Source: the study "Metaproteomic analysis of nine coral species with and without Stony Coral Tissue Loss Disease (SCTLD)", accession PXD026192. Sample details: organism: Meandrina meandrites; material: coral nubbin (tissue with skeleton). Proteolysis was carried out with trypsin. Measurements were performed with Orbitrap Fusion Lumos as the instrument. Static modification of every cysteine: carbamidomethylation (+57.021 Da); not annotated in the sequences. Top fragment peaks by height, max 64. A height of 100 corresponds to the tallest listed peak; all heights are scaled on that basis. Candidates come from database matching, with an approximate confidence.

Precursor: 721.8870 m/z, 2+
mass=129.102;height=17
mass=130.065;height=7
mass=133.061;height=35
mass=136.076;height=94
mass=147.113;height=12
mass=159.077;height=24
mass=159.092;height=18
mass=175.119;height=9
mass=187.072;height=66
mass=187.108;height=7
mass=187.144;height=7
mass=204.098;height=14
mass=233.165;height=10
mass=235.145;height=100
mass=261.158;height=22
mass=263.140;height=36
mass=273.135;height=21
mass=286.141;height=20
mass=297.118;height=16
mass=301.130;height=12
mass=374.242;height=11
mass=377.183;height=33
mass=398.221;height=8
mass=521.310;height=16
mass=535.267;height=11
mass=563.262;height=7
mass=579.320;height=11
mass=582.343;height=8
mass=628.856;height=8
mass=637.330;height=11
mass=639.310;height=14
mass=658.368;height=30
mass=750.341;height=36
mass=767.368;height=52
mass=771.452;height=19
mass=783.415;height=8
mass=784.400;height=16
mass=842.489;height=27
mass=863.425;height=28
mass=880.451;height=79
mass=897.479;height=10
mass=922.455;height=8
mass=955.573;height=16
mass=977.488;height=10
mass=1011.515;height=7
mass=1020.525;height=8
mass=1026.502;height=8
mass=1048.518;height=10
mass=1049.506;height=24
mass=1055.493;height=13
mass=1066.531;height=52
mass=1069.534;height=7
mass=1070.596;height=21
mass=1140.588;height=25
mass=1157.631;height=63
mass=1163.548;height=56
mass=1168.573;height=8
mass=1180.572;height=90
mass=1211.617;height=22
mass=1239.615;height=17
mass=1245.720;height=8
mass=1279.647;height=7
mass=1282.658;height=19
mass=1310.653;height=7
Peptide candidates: {"DAVSDLALHFLNK": "99%"}
PTMs: none
Backbone bonds with an ion: 11 of 12
What each peak is:
mass=129.102;height=17 y1-H2O
mass=130.065;height=7 n/a
mass=133.061;height=35 n/a
mass=136.076;height=94 n/a
mass=147.113;height=12 y1
mass=159.077;height=24 a2
mass=159.092;height=18 n/a
mass=175.119;height=9 n/a
mass=187.072;height=66 b2
mass=187.108;height=7 n/a
mass=187.144;height=7 n/a
mass=204.098;height=14 n/a
mass=233.165;height=10 n/a
mass=235.145;height=100 n/a
mass=261.158;height=22 y2
mass=263.140;height=36 n/a
mass=273.135;height=21 n/a
mass=286.141;height=20 b3
mass=297.118;height=16 n/a
mass=301.130;height=12 n/a
mass=374.242;height=11 y3
mass=377.183;height=33 n/a
mass=398.221;height=8 int(LHF)
mass=521.310;height=16 y4
mass=535.267;height=11 b10²⁺
mass=563.262;height=7 n/a
mass=579.320;height=11 y10²⁺
mass=582.343;height=8 n/a
mass=628.856;height=8 y11²⁺
mass=637.330;height=11 n/a
mass=639.310;height=14 n/a
mass=658.368;height=30 y5
mass=750.341;height=36 n/a
mass=767.368;height=52 n/a
mass=771.452;height=19 y6
mass=783.415;height=8 n/a
mass=784.400;height=16 n/a
mass=842.489;height=27 y7
mass=863.425;height=28 n/a
mass=880.451;height=79 n/a
mass=897.479;height=10 n/a
mass=922.455;height=8 n/a
mass=955.573;height=16 y8
mass=977.488;height=10 n/a
mass=1011.515;height=7 n/a
mass=1020.525;height=8 n/a
mass=1026.502;height=8 n/a
mass=1048.518;height=10 n/a
mass=1049.506;height=24 n/a
mass=1055.493;height=13 n/a
mass=1066.531;height=52 n/a
mass=1069.534;height=7 b10
mass=1070.596;height=21 y9
mass=1140.588;height=25 n/a
mass=1157.631;height=63 y10
mass=1163.548;height=56 n/a
mass=1168.573;height=8 n/a
mass=1180.572;height=90 n/a
mass=1211.617;height=22 n/a
mass=1239.615;height=17 n/a
mass=1245.720;height=8 n/a
mass=1279.647;height=7 n/a
mass=1282.658;height=19 n/a
mass=1310.653;height=7 n/a